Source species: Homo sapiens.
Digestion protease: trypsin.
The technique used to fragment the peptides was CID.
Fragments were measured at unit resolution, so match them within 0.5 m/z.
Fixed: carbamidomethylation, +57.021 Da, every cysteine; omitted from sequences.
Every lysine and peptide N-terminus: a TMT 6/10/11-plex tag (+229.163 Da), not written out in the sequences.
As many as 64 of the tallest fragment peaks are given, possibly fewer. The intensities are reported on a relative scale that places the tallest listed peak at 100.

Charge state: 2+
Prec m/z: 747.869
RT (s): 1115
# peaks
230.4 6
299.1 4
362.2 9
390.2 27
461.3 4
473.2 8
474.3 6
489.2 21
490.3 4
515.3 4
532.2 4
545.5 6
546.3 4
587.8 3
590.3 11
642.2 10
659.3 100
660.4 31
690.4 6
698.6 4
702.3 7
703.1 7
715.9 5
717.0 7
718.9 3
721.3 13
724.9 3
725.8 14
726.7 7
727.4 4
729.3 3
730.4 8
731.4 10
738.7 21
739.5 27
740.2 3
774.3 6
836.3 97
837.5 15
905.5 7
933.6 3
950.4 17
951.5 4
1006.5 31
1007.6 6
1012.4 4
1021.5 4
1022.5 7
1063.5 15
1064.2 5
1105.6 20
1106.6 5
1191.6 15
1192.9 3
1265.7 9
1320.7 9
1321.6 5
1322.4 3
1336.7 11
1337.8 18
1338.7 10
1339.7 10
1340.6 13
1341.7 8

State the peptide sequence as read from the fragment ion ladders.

The precursor has m/z 747.869 and charge 2+, which gives a neutral mass of 1493.723 Da.

y-ion ladder, read starting at the C-terminus, from H2O plus a proton (19.018):
y ion 659.3: +640.3 = a gap (residues unknown)
y ion 774.3: +115.0 = D
y ion 905.5: +131.2 = M
y ion 1006.5: +101.0 = T
y ion 1105.6: +99.1 = V
The gap from the last y ion to the whole peptide (MH+) is 389.1, which corresponds to C(+57.02) with the terminal +229.16

From the N-terminus, the b series, with one proton (1.007) as its origin:
b1 390.2: +389.2 = C(+57.02) with the terminal +229.16
b2 489.2: +99.0 = V
b3 590.3: +101.1 = T
b4 721.3: +131.0 = M
b5 836.3: +115.0 = D
b6 950.4: +114.1 = N
b7 1063.5: +113.1 = L/I
b8 1191.6: +128.1 = Q
b9 1320.7: +129.1 = E
Delta (MH+ - H2O - last b): 156.0 = R

Record: peptide CVTMDNLQER, matched; mass 1493.717 Da, calculated. Caveat: nothing in these steps tells L from I.

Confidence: very strong
Matched peaks: 362.2 = a(1) | 390.2 = b(1) | 461.3 = a(2) | 489.2 = b(2) | 490.3 = b(2) M+1 | 590.3 = b(3) | 642.2 = y(5)-NH3 | 659.3 = y(5) | 660.4 = y(5) M+1 | 721.3 = b(4) | 738.7 = prec-H2O 2+ | 774.3 = y(6) | 836.3 = b(5) | 837.5 = b(5) M+1 | 905.5 = y(7) | 950.4 = b(6) | 951.5 = b(6) M+1 | 1006.5 = y(8) | 1007.6 = y(8) M+1 | 1063.5 = b(7) | 1105.6 = y(9) | 1106.6 = y(9) M+1 | 1191.6 = b(8) | 1320.7 = b(9) | 1321.6 = b(9) M+1